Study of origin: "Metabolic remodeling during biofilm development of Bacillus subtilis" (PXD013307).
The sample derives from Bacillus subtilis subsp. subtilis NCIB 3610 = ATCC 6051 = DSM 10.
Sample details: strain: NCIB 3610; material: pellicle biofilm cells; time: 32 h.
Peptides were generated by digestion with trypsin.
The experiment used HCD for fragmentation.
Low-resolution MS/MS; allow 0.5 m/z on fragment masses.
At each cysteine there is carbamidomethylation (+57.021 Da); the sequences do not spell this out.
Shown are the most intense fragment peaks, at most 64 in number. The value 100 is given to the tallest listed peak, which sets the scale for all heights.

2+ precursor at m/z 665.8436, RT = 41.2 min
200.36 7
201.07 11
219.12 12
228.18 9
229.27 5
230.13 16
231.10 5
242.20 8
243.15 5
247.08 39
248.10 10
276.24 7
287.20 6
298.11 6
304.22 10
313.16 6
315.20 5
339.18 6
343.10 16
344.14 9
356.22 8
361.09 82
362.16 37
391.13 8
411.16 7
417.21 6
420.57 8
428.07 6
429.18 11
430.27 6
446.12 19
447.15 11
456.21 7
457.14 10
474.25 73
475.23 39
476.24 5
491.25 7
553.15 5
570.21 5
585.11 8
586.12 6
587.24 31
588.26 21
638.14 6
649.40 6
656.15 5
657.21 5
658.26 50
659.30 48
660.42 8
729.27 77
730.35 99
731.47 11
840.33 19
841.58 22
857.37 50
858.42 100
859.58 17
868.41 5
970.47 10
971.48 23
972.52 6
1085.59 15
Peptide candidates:
  MDNLQAAIGLER (almost certain, 99%)
Theoretical neutral mass: 1329.6711 Da
Mass error: +1.2 ppm
Share of listed intensity explained: 45%
Bonds covered: 8 of 11
Taxon: Bacillus subtilis
Residues the ladder does not order: M1-D2, I8-G9, E11-R12
Explained peaks:
ion	m/z
a2	219.12
b2	247.08
y2-NH3	287.20
y2	304.22
b3-H2O	343.10
b3	361.09
y3	417.21
y8^2+	429.18
a4	446.12
b4-NH3	457.14
y4 or b4	474.25
y5-NH3	570.21
b5-NH3	585.11
y5	587.24
b6-NH3	656.15
y6	658.26
y7	729.27
b8-NH3 or y8-NH3	840.33
y8 or b8	857.37
y9	970.47